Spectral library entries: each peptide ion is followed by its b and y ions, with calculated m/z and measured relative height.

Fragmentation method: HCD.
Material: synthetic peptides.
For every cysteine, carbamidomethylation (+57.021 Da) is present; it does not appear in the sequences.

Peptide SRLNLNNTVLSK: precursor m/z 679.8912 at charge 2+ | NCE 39
147.11 67 y1
234.14 100 y2
244.14 8 b2
347.23 34 y3
349.70 9 b6++
357.22 7 b3
406.72 16 b7++
457.25 25 b8++
471.27 24 b4
584.35 23 b5
698.39 60 b6
812.44 61 b7
913.48 89 b8
1012.55 55 b9
1125.64 14 b10
1212.67 9 b11

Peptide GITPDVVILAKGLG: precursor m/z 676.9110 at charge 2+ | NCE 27
171.11 32 b2
189.12 3 y2
246.14 2 y3
272.16 31 b3
374.24 14 y4
445.28 18 y5
484.24 1 b5
541.33 100 y11++
554.34 3 b11++
558.36 20 y6
582.85 5 b12++
583.31 6 b6
591.86 44 y12++
639.40 3 b13++
671.45 31 y7
682.38 5 b7
770.51 24 y8
795.46 3 b8
869.58 7 y9
908.55 2 b9
979.58 2 b10
984.61 5 y10
1081.66 40 y11
1107.68 1 b11
1164.70 2 b12
1182.71 5 y12

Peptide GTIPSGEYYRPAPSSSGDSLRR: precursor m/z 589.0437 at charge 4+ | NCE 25
159.08 1 b2
175.12 1 y1
266.17 1 y4++
272.16 1 b3
369.21 1 b4
516.93 1 y14+++
531.27 1 y10++
571.29 1 y15+++
614.30 1 y16+++
615.32 1 y12++
633.31 2 y17+++
662.32 6 y18+++
694.67 100 y19+++
695.34 65 b13++
727.02 1 b21+++
732.37 4 y20+++
992.98 1 y18++

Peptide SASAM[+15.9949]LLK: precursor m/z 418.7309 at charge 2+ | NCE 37
147.11 51 y1
159.08 100 b2
246.11 4 b3
260.20 49 y2
317.15 1 b4
373.28 32 y3
520.32 23 y4
591.35 18 y5
678.39 42 y6
749.42 3 y7